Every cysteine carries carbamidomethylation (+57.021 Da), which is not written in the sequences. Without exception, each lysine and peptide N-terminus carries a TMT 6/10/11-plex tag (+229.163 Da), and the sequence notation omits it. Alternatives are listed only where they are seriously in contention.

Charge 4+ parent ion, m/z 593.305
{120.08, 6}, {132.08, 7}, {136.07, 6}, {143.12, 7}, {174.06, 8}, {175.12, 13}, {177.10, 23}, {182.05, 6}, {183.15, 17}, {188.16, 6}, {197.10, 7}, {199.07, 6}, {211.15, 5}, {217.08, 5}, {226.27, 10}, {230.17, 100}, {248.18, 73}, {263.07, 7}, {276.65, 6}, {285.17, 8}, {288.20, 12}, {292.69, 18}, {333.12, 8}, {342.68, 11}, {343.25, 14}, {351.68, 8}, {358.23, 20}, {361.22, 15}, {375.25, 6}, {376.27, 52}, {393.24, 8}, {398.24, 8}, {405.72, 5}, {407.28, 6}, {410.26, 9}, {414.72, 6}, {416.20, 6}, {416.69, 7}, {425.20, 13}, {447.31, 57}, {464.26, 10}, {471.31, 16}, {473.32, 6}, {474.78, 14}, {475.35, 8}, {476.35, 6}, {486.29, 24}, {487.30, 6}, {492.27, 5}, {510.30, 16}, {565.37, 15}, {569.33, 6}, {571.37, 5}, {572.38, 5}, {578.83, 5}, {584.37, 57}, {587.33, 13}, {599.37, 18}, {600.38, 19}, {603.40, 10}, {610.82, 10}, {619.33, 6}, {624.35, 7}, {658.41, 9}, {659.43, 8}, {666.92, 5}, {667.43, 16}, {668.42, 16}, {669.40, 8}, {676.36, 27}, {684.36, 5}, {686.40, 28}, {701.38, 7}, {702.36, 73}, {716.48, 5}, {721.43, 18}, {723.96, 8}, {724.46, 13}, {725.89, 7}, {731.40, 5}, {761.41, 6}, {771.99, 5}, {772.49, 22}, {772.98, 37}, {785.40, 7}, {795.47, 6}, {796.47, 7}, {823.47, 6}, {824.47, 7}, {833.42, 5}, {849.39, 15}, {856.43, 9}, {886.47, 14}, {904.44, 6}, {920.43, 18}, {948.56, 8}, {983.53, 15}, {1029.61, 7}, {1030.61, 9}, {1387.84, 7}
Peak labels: 376.27 -> y1, 447.31 -> y2, 584.37 -> y3, 292.69 -> y3^2, 721.43 -> y4, 361.22 -> y4^2, 948.56 -> y7, 474.78 -> y7^2, 510.30 -> y8^2, 619.33 -> y9^2, 676.36 -> y10^2, 725.89 -> y11^2, 761.41 -> y12^2, 358.23 -> b1, 486.29 -> b2, 587.33 -> b3, 702.36 -> b4, 849.39 -> b5, 920.43 -> b6, 610.82 -> y9-NH3^2, 569.33 -> b3-H2O, 785.40 -> b5-CH4SO, 856.43 -> b6-CH4SO, 230.17 -> whole tag
Ranked matches:
  QQTDM[+15.9949]AVNW[+31.9898]AGGLHHAK (prob. 0.90)
Molecular formula: C96[13C]8H162N28[15N]2O31S | Monoisotopic mass: 2369.1952 Da | Share of listed intensity explained: 43% | Cleavages seen: 14 of 16 | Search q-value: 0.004 | Precursor neutral mass: 2369.191 Da | Order taken from the database: G11-L13

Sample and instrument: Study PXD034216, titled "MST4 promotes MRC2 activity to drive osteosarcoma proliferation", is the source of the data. The sample was sourced from Homo sapiens. Recorded for this sample: strain: SaOS-2; material: osteosarcoma cells; tmt mix: MST4 overexpression and empty vector control, three replicates each. For digestion, trypsin was used. Run on Orbitrap Fusion, fragmented with HCD.